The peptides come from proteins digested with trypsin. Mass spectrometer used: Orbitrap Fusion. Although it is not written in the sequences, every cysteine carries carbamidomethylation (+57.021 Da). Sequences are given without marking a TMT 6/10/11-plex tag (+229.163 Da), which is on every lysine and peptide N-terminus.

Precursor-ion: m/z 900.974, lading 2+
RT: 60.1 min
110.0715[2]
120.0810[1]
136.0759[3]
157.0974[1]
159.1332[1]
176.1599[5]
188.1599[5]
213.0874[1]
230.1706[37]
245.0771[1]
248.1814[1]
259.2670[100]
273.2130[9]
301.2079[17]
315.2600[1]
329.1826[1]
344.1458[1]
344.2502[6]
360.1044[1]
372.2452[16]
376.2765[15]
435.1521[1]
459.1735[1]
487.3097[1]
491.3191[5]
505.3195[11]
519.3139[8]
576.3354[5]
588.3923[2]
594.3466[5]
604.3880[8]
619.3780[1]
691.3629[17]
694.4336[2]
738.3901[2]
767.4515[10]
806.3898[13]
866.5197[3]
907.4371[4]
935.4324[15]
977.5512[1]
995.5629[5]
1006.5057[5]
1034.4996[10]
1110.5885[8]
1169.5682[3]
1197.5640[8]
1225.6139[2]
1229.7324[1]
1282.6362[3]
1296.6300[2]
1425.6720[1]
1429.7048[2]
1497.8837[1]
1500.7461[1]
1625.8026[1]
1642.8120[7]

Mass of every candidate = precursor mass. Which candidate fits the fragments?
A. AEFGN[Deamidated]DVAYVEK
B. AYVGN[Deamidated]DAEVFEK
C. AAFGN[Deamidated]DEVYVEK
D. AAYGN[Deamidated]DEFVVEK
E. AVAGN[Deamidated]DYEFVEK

Answer: C
The matched b and y ions number 10 for A, 6 for B, 22 for C, 10 for D and 8 for E.

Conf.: almost certain, 99%
Peak annotations:
120.0810 immonium F
136.0759 immonium Y
230.1706 intact tag
245.0771 int. DE
273.2130 a1
301.2079 b1
344.1458 int. DEV
344.2502 a2
360.1044 int. N[Deamidated]DE
372.2452 b2
376.2765 y1
435.1521 int. FGN[Deamidated]D
459.1735 int. N[Deamidated]DEV
487.3097 y2-H2O
491.3191 a3
505.3195 y2
519.3139 b3
576.3354 b4
604.3880 y3
691.3629 b5
767.4515 y4
806.3898 b6
866.5197 y5
907.4371 a7
935.4324 b7
977.5512 y6-H2O
995.5629 y6
1006.5057 a8
1034.4996 b8
1110.5885 y7
1169.5682 a9
1197.5640 b9
1225.6139 y8
1282.6362 y9
1296.6300 b10
1425.6720 b11
1429.7048 y10
1500.7461 y11